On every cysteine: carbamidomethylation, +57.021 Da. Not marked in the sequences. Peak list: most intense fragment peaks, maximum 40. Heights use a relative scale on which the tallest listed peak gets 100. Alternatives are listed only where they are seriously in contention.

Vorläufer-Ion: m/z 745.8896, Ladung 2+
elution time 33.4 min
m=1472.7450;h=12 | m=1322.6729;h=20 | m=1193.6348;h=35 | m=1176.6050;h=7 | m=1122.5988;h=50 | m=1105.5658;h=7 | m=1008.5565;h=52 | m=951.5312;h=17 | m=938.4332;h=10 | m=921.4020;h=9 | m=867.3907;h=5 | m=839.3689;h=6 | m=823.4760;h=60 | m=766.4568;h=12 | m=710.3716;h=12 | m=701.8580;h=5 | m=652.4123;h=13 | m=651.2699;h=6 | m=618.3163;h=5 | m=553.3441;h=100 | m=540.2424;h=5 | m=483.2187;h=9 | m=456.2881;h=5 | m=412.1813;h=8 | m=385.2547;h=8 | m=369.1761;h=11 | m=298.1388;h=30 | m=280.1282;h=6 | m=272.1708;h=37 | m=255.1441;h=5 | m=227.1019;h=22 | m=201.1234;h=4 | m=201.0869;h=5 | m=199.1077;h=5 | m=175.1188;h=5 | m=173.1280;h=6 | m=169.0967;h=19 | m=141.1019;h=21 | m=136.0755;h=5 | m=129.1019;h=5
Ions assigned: y1 +R at 175.1188; y2 +P at 272.1708; y3 +L at 385.2547; y4 +A at 456.2881; y5 +P at 553.3441; y6 +V at 652.4123; y7 +N at 766.4568; y8 +G at 823.4760; y9 +Q at 951.5312; y10 +G at 1008.5565; y11 +N at 1122.5988; y12 +A at 1193.6348; y13 +E at 1322.6729; y14²⁺ +P at 710.3716; b2 +AP at 169.0967; b3 +E at 298.1388; b4 +A at 369.1761; b5 +N at 483.2187; b6 +G at 540.2424; b9 +QGN at 839.3689; b10 +V at 938.4332; y2-NH3 at 255.1441; y11-NH3 at 1105.5658; y12-NH3 at 1176.6050; y14-NH3²⁺ at 701.8580; b3-H2O at 280.1282; b7-NH3 at 651.2699; b10-NH3 at 921.4020; a2 at 141.1019; internal-PE-CO at 199.1077; internal-EA at 201.0869; internal-PE at 227.1019; internal-PEAN at 412.1813
Peptide call: APEANGQGNVPALPR [0.99]
Modifications: none; Calculated monoisotopic mass: 1489.7637 Da; Precursor mass error: +0.6 ppm; Explained intensity: 94%; Bond coverage: 14 of 14; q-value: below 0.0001; Source protein: FK506-binding protein (SMACR_02962, A0A8S9A086); Order not shown by the fragments: none

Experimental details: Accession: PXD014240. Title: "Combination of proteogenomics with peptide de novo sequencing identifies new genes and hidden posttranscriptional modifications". In terms of species, the sample is from Sordaria macrospora. The sample: strain: R19027 (wild type); genotype: wild type; genome: PRJNA391581; material: mycelium; time: 7 days; medium: BMM liquid medium; method: trypsin digestion, pH 8. Enzyme used for proteolysis: trypsin.